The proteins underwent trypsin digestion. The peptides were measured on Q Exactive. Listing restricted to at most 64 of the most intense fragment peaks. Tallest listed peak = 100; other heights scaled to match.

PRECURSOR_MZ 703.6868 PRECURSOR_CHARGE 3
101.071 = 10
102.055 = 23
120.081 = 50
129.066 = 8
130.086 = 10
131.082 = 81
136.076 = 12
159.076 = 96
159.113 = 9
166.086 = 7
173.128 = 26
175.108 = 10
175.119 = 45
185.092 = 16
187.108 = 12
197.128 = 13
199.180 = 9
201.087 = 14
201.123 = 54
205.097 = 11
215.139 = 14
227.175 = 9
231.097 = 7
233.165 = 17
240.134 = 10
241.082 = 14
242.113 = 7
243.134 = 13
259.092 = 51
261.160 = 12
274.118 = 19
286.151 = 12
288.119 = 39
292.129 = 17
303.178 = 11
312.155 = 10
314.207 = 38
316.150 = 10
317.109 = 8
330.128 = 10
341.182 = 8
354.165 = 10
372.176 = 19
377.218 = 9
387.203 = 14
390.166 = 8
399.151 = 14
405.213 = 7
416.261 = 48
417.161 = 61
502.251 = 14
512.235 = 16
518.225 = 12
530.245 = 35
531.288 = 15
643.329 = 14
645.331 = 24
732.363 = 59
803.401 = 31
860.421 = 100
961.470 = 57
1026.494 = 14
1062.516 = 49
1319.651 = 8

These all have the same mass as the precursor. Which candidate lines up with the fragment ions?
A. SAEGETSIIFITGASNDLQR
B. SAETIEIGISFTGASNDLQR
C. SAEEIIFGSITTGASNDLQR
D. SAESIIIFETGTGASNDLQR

Select C (SAEEIIFGSITTGASNDLQR). Count of matched b and y ions: 11 for A, 12 for B, 16 for C and 11 for D.

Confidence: 99%
Matched peaks: y1 +R 175.119 | y2 +Q 303.178 | y3 +L 416.261 | y4 +D 531.288 | y5 +N 645.331 | y6 +S 732.363 | y7 +A 803.401 | y8 +G 860.421 | y9 +T 961.470 | y10 +T 1062.516 | y13 +GSI 1319.651 | b2 +SA 159.076 | b3 +E 288.119 | b4 +E 417.161 | b5 +I 530.245 | b6 +I 643.329 | y2-NH3 286.151 | b4-H2O 399.151 | b5-H2O 512.235 | a2 131.082 | a5 502.251 | GA internal 129.066 | SI-CO internal 173.128 | IT-H2O internal 197.128 | II-CO internal 199.180 | AE internal 201.087 | SI internal 201.123 | FG internal 205.097 | IT internal 215.139 | II internal 227.175 | EE-CO internal 231.097 | IF-CO internal 233.165 | EE-H2O internal 241.082 | EI internal 243.134 | EE internal 259.092 | IF internal 261.160 | FGS-H2O internal 274.118 | FGS internal 292.129 | SND internal 317.109 | AEE internal 330.128 | EEI-H2O internal 354.165 | EEI internal 372.176 | IFGS internal 405.213 | immonium Q 101.071 | immonium E 102.055 | immonium F 120.081